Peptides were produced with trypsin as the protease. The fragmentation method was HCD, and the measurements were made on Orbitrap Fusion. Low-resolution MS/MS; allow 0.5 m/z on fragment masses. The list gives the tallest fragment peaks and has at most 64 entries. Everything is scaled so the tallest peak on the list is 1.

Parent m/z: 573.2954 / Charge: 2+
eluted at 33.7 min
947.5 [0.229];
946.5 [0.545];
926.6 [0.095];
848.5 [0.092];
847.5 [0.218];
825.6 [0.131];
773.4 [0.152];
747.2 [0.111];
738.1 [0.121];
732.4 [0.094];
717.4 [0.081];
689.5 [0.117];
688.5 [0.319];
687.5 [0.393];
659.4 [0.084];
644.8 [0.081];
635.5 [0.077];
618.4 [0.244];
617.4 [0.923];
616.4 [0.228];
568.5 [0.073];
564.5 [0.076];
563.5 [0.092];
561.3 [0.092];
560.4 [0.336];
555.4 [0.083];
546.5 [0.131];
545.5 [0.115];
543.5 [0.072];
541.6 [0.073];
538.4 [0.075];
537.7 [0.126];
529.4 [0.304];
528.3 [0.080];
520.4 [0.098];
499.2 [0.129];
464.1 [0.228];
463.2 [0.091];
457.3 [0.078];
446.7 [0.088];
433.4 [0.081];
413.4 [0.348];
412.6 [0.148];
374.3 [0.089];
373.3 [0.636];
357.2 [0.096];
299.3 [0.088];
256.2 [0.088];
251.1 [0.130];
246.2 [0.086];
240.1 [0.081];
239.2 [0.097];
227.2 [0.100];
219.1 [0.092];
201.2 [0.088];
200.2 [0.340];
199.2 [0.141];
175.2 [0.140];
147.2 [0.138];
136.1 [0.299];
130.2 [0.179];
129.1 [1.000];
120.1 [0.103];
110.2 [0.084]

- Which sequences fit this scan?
  AKVDDPFPEK, 0.99

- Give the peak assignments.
  147.2 -> y1, 373.3 -> y3, 520.4 -> y4, 617.4 -> y5, 732.4 -> y6, 847.5 -> y7, 946.5 -> y8, 200.2 -> b2, 299.3 -> b3, 529.4 -> b5, 773.4 -> b7, 129.1 -> y1-H2O, 120.1 -> imm. F, 374.3 -> y3 iso1, 618.4 -> y5 iso1, 848.5 -> y7 iso1, 947.5 -> y8 iso1

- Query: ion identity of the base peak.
  The ion y1-H2O accounts for m/z 129.1: the last residue (K), charge 1+ after loss of water.

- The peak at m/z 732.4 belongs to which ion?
  That's y6 at m/z 732.4, in other words the last 6 residues (DPFPEK), charge 1+.

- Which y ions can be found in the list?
  y1, y3, y4, y5, y6, y7 and y8.

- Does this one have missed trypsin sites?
  1, on the C-terminal side of K2.